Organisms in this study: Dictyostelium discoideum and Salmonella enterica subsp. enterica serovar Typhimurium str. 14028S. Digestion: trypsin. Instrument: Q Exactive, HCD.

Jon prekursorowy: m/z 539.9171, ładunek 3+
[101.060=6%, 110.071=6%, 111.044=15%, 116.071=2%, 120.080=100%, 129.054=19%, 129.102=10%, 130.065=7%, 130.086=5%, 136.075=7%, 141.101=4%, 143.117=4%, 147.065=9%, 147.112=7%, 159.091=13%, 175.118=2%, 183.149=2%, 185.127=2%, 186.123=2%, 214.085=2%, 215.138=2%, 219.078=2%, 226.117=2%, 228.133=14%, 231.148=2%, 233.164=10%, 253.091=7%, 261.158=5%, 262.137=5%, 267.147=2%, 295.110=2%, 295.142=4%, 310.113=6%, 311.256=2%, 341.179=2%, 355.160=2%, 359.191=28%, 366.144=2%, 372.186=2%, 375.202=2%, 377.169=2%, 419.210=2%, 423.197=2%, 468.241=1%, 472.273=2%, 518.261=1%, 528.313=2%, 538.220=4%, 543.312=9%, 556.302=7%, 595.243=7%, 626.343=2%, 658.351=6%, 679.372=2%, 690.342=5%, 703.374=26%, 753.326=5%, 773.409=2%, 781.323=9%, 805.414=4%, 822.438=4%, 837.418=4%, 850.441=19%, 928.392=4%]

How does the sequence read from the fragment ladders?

Precursor m/z 539.9171 at 3+ works out to 1616.729 Da neutral mass.

y ions read from the C-terminal end; the starting point is water plus a proton (19.018):
y1 147.112: +128.094 = K
y2 262.137: +115.025 = D
y3 359.191: +97.054 = P
y4 472.273: +113.082 = L/I
y5 543.312: +71.039 = A
y6 690.342: +147.030 = M(+15.99)
y7 837.418: +147.076 = F
Delta mass, final y ion to intact peptide (MH+): 780.32 = a stretch of undetermined residues

Take a proton (1.007) as the start and read the b series from the N-terminus:
b2 253.091: +252.084 = maybe D + H; order not shown
b3 310.113: +57.022 = G
b4 423.197: +113.084 = L/I
b5 538.220: +115.023 = D
b6 595.243: +57.023 = G
b7 781.323: +186.080 = W
b8 928.392: +147.069 = F

So far the sequence reads {252.084}GLDGWFM(ox)ALPDK, with masses in place of the unread parts. L = Leu or Ile.

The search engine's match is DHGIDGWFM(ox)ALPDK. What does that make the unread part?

The gap of 252.084 is DH, calculated 252.086.
Peptide mass: 1616.729 Da (calculated).

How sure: confident, 99%
Explained peaks: 110.071 (immonium H), 120.080 (immonium F), 129.102 (y1-H2O), 130.086 (y1-NH3), 147.112 (y1), 159.091 (immonium W), 185.127 (internal AL), 219.078 (internal M(ox)A), 253.091 (b2), 262.137 (y2), 295.110 (internal FM(ox)), 310.113 (b3), 341.179 (y3-H2O), 359.191 (y3), 366.144 (internal FM(ox)A), 419.210 (y7++), 423.197 (b4), 472.273 (y4), 538.220 (b5), 543.312 (y5), 595.243 (b6), 626.343 (y6-CH4SO), 690.342 (y6), 753.326 (a7), 781.323 (b7), 837.418 (y7), 928.392 (b8)